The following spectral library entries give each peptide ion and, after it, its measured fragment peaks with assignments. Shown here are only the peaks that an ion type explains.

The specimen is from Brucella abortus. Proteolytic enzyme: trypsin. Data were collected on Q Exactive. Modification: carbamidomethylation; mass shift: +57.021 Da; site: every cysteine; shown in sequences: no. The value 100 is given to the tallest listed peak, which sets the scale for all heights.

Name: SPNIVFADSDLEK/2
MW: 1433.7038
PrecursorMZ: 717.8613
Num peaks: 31
120.082 3 immonium F
129.103 4 y1-H2O
147.113 9 y1
157.098 18 a2
184.109 2 internal-PN-CO
185.093 29 b2
200.139 19 internal-NI-CO
212.104 21 internal-PN
228.134 8 internal-NI
258.148 3 y2-H2O
276.155 6 y2
281.125 7 b3-H2O
282.110 8 b3-NH3
299.136 38 b3
318.094 2 internal-DSD
325.188 14 internal-PNI
327.204 3 internal-NIV
334.140 2 internal-FAD
384.225 37 a4
412.220 42 b4
483.296 9 a5
494.263 3 b5-NH3
504.266 3 y4
511.288 9 b5
591.300 24 y5
706.325 15 y6
777.366 25 y7
924.433 95 y8
1023.501 100 y9
1136.595 17 y10
1250.633 18 y11
Confidence: confident

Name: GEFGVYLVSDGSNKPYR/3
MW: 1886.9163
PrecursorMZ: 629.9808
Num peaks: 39
120.081 80 immonium F
136.077 56 immonium Y
159.077 32 a2
175.119 15 y1
187.072 32 b2
205.098 20 internal-FG
235.144 5 internal-VY-CO
249.160 36 internal-YL-CO
263.140 10 internal-VY
277.155 41 internal-YL
304.166 12 internal-FGV
316.127 3 b3-H2O
320.162 27 internal-GVY
334.141 5 b3
376.224 10 internal-VYL
391.162 10 b4
411.218 11 y7++
433.245 11 internal-GVYL
435.235 33 y3
468.733 5 y8++
503.244 3 y9-H2O++
512.246 28 y9++
561.781 45 y10++
563.328 3 y4
618.322 29 y11++
677.376 4 y5
691.331 4 y12-NH3++
699.857 33 y12++
749.382 4 y13++
777.900 26 y14++
821.430 38 y7
851.434 10 y15++
936.463 23 y8
1005.473 4 y9-H2O
1006.472 10 y9-NH3
1023.488 100 y9
1122.554 61 y10
1235.644 19 y11
1398.707 4 y12
Confidence: confident

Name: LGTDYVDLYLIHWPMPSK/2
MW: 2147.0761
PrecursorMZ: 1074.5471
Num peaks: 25
136.076 10 immonium Y
171.113 8 b2
234.144 9 y2
313.187 10 y3-H2O
331.199 100 y3
378.165 12 internal-DYV
387.188 13 b4
462.238 8 y4
522.253 8 a5
532.242 9 b5-H2O
550.250 11 b5
552.239 10 internal-HWPM
559.293 55 y5
745.375 64 y6
764.341 8 b7
882.434 45 y7
995.513 12 y8
1108.587 38 y9
1153.581 10 b10
1271.651 45 y10
1384.750 15 y11
1403.711 13 b12
1499.767 54 y12
1500.783 61 y12 isotope
1598.834 15 y13
Confidence: confident

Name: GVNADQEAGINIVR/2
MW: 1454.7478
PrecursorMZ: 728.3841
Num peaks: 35
129.103 41 a2
157.098 27 b2
158.092 13 y1-NH3
175.120 21 y1
186.088 30 internal-NA
214.119 2 internal-VN
244.095 3 internal-DQ
257.161 3 y2-NH3
258.110 3 internal-QE
271.141 42 b3
274.188 19 y2
285.157 4 internal-VNA
301.116 14 internal-NAD
314.183 7 a4
342.178 8 b4
373.138 3 internal-DQE
387.271 11 y3
429.172 3 internal-NADQ
440.180 3 b5-NH3
457.204 3 b5
491.282 2 y9-H2O++
501.316 37 y4
568.239 3 b6-NH3
614.401 13 y5
671.422 64 y6
742.458 100 y7
853.489 8 y8-H2O
854.477 4 y8-NH3
871.497 75 y8
981.547 3 y9-H2O
982.540 25 y9-NH3
999.561 68 y9
1114.590 84 y10
1185.622 37 y11
1299.669 14 y12
Confidence: confident

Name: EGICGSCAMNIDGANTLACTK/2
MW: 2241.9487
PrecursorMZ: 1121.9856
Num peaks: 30
133.043 29 immonium C(cam)
147.112 5 y1
187.071 8 b2
248.161 26 y2
282.145 8 b3-H2O
287.082 8 internal-CGS-H2O
300.156 6 b3
305.093 8 internal-CGS
408.191 75 y3
442.173 8 b4-H2O
477.156 5 internal-CAMN
479.229 85 y4
586.228 16 b6-H2O
592.316 28 y5
693.363 23 y6
817.297 9 b8-H2O
878.443 9 y8
918.428 5 y9-NH3
935.464 85 y9
966.350 8 b9
1033.464 5 y10-NH3
1050.489 100 y10
1163.576 41 y11
1260.584 8 y12-NH3
1277.619 75 y12
1408.649 45 y13
1479.683 32 y14
1639.710 26 y15
1726.753 9 y16
1783.770 24 y17
Confidence: confident